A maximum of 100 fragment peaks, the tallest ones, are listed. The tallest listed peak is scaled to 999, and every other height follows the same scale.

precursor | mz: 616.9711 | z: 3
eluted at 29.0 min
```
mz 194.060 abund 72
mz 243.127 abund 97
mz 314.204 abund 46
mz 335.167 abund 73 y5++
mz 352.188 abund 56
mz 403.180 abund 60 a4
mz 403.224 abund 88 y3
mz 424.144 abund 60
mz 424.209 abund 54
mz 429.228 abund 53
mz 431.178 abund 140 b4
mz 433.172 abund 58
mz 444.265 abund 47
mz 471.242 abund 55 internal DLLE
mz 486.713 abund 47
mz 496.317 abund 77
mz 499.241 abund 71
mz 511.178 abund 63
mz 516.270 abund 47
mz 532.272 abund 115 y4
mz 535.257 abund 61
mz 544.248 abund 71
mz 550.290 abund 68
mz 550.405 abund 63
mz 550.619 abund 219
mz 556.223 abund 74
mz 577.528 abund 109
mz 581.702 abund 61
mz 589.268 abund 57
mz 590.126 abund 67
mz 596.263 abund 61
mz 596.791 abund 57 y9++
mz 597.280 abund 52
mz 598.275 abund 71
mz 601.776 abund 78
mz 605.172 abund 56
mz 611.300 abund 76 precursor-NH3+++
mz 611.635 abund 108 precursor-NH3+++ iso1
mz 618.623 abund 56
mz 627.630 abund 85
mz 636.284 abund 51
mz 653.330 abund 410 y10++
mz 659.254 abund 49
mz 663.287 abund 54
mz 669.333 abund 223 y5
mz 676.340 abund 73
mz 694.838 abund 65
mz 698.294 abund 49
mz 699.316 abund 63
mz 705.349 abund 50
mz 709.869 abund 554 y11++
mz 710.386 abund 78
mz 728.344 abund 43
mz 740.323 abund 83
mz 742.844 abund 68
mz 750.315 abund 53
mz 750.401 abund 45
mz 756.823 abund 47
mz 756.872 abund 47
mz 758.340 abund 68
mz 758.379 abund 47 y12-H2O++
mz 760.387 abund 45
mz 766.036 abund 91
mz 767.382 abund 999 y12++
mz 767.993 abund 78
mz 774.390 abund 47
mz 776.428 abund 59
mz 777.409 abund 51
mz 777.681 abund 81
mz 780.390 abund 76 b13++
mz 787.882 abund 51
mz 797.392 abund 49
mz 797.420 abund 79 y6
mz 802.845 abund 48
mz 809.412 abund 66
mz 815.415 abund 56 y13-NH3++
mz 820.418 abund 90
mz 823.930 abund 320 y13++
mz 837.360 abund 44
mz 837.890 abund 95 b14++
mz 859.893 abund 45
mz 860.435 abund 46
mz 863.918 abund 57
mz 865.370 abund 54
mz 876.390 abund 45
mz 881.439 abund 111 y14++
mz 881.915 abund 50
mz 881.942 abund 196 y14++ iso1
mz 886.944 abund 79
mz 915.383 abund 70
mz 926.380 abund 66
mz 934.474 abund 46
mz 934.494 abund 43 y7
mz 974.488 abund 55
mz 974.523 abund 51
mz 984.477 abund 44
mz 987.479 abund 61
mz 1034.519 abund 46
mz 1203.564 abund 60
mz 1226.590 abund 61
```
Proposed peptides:
- SDIDLLEEHKHELDR	0.99
Chemical formula: C78H125N23O29
Share of listed intensity explained: 45%
Protein match: Disheveled-associated activator of morphogenesis 1 (DAAM1, Q9Y4D1)
Location: 739-753
Precursor neutral mass: 1847.891 Da

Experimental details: The analysed material came from Homo sapiens. The sample: material: esophagogastric junction tissue. Proteins were cut into peptides with trypsin. MS used: autoflex.